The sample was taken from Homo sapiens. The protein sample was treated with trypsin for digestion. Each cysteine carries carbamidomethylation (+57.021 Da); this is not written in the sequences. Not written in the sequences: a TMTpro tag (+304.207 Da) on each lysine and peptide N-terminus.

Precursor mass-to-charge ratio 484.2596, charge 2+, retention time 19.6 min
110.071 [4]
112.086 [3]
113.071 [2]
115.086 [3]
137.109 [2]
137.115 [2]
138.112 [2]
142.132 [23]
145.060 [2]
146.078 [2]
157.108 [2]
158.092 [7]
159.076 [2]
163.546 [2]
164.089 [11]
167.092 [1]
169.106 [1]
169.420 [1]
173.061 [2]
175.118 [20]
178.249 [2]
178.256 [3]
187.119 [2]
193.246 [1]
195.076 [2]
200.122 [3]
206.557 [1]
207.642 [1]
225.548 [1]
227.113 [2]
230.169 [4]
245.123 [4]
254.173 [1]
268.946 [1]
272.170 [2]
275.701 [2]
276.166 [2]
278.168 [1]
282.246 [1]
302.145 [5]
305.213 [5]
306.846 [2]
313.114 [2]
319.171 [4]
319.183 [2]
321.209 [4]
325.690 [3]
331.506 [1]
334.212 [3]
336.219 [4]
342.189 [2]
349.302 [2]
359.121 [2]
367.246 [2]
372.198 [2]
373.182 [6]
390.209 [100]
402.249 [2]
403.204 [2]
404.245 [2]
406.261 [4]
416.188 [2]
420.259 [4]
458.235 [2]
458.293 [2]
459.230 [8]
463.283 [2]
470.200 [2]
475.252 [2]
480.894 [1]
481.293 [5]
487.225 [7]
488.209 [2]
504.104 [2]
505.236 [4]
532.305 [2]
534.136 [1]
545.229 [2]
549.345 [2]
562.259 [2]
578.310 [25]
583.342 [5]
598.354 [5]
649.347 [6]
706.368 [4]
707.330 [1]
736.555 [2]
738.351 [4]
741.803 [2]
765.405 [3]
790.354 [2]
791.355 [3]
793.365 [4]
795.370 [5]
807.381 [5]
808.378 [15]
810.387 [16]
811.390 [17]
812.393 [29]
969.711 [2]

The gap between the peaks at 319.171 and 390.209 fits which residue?
That is a gap of 71.038, so it matches alanine (A) (residue mass 71.037).

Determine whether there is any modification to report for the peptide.
Yes, it is modified: deamidation on N3.

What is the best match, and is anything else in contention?
TGN(deam)AGSR
Conf.: confident

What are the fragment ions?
{"y1": 175.118, "y3": 319.171, "y4": 390.209, "y5": 505.236, "y6": 562.259, "b1": 406.261, "b2": 463.283, "b3": 578.310, "b4": 649.347, "b5": 706.368, "y1-H2O": 157.108, "y1-NH3": 158.092, "y2-NH3": 245.123, "y3-NH3": 302.145, "y4-H2O": 372.198, "y4-NH3": 373.182, "y5-H2O": 487.225, "y5-NH3": 488.209, "y6-NH3": 545.229, "parent-H2O^2+": 475.252, "int(GS)": 145.060, "Imm-R-NH3": 112.086, "intact tag": 305.213}